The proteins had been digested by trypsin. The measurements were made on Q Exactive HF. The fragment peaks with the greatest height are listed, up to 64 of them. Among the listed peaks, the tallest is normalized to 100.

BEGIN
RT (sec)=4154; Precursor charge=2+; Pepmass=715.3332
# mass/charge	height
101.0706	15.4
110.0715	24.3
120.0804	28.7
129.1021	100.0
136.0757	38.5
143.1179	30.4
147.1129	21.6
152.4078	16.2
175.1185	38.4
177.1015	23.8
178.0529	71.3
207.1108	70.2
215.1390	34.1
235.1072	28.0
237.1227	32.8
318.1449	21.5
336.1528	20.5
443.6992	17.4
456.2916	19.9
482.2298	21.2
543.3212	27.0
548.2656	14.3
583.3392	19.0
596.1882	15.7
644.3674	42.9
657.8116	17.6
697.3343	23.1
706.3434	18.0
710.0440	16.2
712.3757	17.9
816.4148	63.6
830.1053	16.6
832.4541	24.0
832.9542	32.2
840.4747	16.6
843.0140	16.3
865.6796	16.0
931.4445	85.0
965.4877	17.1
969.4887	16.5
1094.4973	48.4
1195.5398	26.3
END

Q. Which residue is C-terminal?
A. Arginine (R).

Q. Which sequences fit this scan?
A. SFTYDGDTSPAIR - firm, 99%

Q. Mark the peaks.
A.
* 931.44 = y9
* 207.11 = a2
* 816.41 = y8
* 1094.50 = y10
* 644.37 = y6
* 136.08 = immonium Y
* 175.12 = y1
* 120.08 = immonium F
* 235.11 = b2
* 543.32 = y5
* 1195.54 = y11
* 318.14 = b3-H2O
* 336.15 = b3
* 456.29 = y4

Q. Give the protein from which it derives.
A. ATP-dependent helicase (BATR1942_08970, A0ABM5LXQ0), residues 132 to 144.

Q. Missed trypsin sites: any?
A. Missed cleavages: none.